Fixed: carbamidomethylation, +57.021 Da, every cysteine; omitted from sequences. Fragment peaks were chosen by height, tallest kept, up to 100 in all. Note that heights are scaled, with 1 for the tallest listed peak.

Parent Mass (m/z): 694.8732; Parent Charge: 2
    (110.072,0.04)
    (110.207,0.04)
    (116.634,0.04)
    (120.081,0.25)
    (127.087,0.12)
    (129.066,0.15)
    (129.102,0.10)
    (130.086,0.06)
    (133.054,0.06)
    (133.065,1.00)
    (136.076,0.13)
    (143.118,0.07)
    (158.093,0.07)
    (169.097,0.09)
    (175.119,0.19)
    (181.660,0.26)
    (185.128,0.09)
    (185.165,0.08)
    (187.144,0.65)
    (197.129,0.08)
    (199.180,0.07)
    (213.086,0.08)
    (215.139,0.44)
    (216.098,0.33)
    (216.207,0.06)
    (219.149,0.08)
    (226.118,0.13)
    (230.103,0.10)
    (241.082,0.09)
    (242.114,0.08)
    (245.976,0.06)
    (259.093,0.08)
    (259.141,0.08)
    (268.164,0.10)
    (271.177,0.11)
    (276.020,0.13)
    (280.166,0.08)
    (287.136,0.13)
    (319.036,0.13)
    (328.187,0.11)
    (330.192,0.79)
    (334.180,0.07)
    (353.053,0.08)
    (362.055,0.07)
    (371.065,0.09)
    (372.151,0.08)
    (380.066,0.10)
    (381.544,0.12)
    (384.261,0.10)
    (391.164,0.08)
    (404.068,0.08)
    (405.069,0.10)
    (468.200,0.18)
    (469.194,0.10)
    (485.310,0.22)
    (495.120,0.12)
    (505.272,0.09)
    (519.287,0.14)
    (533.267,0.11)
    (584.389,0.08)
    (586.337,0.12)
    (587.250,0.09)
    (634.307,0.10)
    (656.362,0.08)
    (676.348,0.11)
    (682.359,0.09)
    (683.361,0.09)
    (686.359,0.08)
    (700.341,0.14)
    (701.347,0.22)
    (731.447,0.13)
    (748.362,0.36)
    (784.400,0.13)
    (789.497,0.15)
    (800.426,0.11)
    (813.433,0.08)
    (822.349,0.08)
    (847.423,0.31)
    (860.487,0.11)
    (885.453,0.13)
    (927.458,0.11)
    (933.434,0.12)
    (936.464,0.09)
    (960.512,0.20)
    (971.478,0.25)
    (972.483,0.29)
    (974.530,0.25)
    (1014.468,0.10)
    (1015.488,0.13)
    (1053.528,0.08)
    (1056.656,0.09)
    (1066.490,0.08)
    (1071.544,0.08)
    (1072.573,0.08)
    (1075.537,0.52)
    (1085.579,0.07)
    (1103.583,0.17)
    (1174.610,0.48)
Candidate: TLVDLVNEQTTR [secure, 99%]
Monoisotopic mass: 1387.7307 Da
Explained intensity: 25%
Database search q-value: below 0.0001
Measured neutral mass: 1387.732 Da
Residues whose order the peaks leave open: T1-L2, N7-E8, Q9-T11
Peak identities:
y1 +R 175.119
y4 +QTT 505.272
y6 +NE 748.362
y7 +V 847.423
y8 +L 960.512
y9 +D 1075.537
y10 +V 1174.610
b2 +TL 215.139
y1-NH3 158.093
y2-NH3 259.141
b2-H2O 197.129
a2 187.144
p-NH3 2+ 686.359
int. LVD 328.187
int. NEQ 372.151

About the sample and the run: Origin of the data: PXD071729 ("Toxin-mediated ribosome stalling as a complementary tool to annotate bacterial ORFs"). The sample originates from Mycobacterium tuberculosis H37Rv. Peptides were produced with trypsin as the protease. The mass spectrometer used for acquisition was Orbitrap Eclipse.